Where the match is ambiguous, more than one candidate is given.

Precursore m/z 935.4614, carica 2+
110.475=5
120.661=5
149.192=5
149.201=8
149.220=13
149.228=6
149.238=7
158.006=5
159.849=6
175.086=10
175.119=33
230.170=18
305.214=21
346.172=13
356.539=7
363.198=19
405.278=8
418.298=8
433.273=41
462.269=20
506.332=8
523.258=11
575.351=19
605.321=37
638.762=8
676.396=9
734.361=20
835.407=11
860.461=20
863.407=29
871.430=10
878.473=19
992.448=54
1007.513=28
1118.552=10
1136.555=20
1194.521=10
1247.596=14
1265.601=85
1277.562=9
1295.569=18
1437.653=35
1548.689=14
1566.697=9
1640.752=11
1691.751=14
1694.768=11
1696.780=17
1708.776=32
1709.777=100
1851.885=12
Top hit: (tmtpro)-QGDEEEW(ox)TIVSTR, 0.90
Molecular formula: C73[13C]7H125N19[15N]2O30 | Precursor mass error: +0.3 ppm | Matched intensity: 63% | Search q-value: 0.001 | Protein match: Titin (Ttn, A2ASS6) | Precursor neutral mass: 1868.908 Da | Residues whose order the peaks leave open: G2-D3, S11-T12
Ions assigned:
- y1, 175.119
- y3, 363.198
- y4, 462.269
- y5, 575.351
- y6, 676.396
- y7, 878.473
- y8, 1007.513
- y9, 1136.555
- y10, 1265.601
- y12, 1437.653
- b1, 433.273
- b3, 605.321
- b4, 734.361
- b5, 863.407
- b6, 992.448
- b7, 1194.521
- b8, 1295.569
- y3-NH3, 346.172
- y7-H2O, 860.461
- y9-H2O, 1118.552
- y10-H2O, 1247.596
- b8-H2O, 1277.562
- a1, 405.278
- a5, 835.407
- tag ion, 305.214

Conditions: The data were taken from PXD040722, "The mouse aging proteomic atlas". Source species: Mus musculus. Sample details: strain: C57BL/6J; genotype: wild type; mixed in run: ages 6, 15, 24 and 30 months. Digestion protease: trypsin. Which instrument? Orbitrap Fusion Lumos.